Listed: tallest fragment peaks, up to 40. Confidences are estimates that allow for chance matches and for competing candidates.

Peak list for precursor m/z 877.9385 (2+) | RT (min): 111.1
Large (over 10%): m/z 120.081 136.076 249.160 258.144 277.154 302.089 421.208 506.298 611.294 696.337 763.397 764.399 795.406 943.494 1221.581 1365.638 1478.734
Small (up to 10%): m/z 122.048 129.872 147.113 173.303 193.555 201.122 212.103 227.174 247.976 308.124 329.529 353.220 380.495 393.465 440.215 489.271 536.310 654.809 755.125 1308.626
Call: YLLGSPDDVVC[+57.0215]FLEK (0.99)
Molecular formula: C80H123N17O25S; Theoretical neutral mass: 1753.8597 Da; Precursor mass error: +1.6 ppm; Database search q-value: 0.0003; Observed mass: 1753.862 Da; Residues the ladder does not order: Y1-L2, P6-V9, F12-E14
Fragment matches: 120.081 is imm F, 136.076 is imm Y, 147.113 is y1, 227.174 is internal-LL, 249.160 is a2, 258.144 is y2-H2O, 277.154 is b2, 536.310 is y4, 611.294 is y10²⁺, 654.809 is y11²⁺, 696.337 is y5, 795.406 is y6, 1221.581 is y10, 1365.638 is y12

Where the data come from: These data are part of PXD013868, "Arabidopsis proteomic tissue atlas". Sampled organism(s): Arabidopsis thaliana. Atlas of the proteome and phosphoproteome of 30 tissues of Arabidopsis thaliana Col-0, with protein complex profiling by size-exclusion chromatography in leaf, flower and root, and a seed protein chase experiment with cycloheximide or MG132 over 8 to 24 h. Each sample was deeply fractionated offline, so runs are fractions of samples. Conditions of this sample: strain: Columbia-0; genotype: wild type. Cleavage enzyme: trypsin. Acquisition details: instrument Q Exactive HF, fragmentation HCD.